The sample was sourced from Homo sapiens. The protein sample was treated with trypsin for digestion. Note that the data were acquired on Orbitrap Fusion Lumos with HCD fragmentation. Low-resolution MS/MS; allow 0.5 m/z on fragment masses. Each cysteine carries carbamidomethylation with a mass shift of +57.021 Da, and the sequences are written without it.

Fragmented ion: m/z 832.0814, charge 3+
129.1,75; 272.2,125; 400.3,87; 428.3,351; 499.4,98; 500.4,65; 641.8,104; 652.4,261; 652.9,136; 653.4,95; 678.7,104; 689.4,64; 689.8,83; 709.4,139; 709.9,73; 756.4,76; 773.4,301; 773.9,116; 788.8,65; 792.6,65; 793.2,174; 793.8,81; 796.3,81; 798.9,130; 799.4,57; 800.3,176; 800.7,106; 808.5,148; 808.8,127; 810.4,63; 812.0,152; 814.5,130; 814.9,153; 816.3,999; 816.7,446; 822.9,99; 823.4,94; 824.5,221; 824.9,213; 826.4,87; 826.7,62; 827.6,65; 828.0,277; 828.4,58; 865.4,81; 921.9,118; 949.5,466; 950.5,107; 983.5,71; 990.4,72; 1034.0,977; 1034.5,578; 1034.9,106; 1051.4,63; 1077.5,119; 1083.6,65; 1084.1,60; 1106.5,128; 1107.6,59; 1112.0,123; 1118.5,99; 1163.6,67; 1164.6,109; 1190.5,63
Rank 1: KAEVPGATGGDSPHLQPAEPPGEPR (highly likely, 90%)
Calculated monoisotopic mass: 2493.2248 Da
Explained intensity: 36%
Observed mass: 2493.222 Da
Order taken from the database: K1-E3, P5-D11, S12-H14, P17-E19, P20-E23, P24-R25
Peak identities:
272.2: y2
652.4: y6
949.5: y9
1077.5: y10
1190.5: y11
756.4: y14++
1034.0: y21++
689.8: y21+++
1083.6: y22++
428.3: b4
983.5: b11
652.9: b14++
709.4: b15++
773.4: b16++
1112.0: b23++
400.3: a4
826.4: parent-H2O+++
950.5: y9 M+1